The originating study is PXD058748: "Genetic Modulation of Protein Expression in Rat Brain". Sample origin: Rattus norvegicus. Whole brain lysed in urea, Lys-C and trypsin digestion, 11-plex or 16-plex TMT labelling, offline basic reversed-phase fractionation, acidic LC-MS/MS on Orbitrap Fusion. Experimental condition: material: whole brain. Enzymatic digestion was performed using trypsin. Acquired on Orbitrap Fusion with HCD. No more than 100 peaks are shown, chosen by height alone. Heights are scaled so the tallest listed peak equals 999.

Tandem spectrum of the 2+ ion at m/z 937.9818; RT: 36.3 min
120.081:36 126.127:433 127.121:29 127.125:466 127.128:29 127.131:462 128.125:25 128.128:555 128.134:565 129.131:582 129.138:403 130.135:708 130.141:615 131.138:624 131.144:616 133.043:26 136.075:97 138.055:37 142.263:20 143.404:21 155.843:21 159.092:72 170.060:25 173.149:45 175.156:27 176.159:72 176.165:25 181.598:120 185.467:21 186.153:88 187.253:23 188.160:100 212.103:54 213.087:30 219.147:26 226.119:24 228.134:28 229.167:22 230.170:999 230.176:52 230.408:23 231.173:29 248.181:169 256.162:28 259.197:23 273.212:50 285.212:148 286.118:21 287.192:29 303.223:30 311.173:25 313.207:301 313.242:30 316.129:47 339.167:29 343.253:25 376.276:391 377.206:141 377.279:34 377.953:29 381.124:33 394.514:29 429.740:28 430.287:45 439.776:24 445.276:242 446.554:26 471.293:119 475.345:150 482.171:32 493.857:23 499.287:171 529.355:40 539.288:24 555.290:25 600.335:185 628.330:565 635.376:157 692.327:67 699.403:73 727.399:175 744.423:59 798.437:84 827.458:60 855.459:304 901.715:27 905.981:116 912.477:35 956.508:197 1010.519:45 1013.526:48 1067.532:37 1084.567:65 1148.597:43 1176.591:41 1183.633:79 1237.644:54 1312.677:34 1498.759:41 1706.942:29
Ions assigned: 376.276 = y1+ +K[TMT6plex], 475.345 = y2+ +V, 635.376 = y3+ +C[Carbamidomethyl], 798.437 = y4+ +Y, 855.459 = y5+ +G, 956.508 = y6+ +T, 1084.567 = y7+ +Q, 1183.633 = y8+ +V, 1312.677 = y9+ +E, 1498.759 = y10+ +W, 377.206 = b1+ +[TMT6plex]-M[Oxidation], 692.327 = b3+ +WE, 1067.532 = y7-NH3+, 499.287 = b2-CH4SO+, 628.330 = b3-CH4SO+, 727.399 = b4-CH4SO+, 1013.526 = b7-CH4SO+, 1176.591 = b8-CH4SO+, 905.981 = p-CH4SO++, 381.124 = internal-GYC[Carbamidomethyl], 482.171 = internal-TGYC[Carbamidomethyl], 133.043 = immonium C(cam), 136.075 = immonium Y, 159.092 = immonium W, 230.170 = cleaved tag, 126.127 = tag reporter, 127.121 = tag reporter, 127.125 = tag reporter, 127.128 = tag reporter, 127.131 = tag reporter, 128.125 = tag reporter, 128.128 = tag reporter, 128.134 = tag reporter, 129.131 = tag reporter, 129.138 = tag reporter, 130.135 = tag reporter, 130.141 = tag reporter, 131.138 = tag reporter, 131.144 = tag reporter, 231.173 = cleaved tag isotope, 377.279 = y1+ isotope
Likeliest peptide: [TMT6plex]-M[Oxidation]WEVQTGYC[Carbamidomethyl]VK[TMT6plex] (99%)
PTMs: a TMT 6/10/11-plex tag on the N-terminus, oxidation on M1, carbamidomethylation on C9 and a TMT 6/10/11-plex tag on K11
Intensity explained: 77%
Backbone bonds with an ion: 10 of 10
Protein match: Platelet-activating factor acetylhydrolase IB subunit alpha (Pafah1b1, P63004)
Organism: Rattus norvegicus
Observed mass: 1873.949 Da
Order not shown by the fragments: none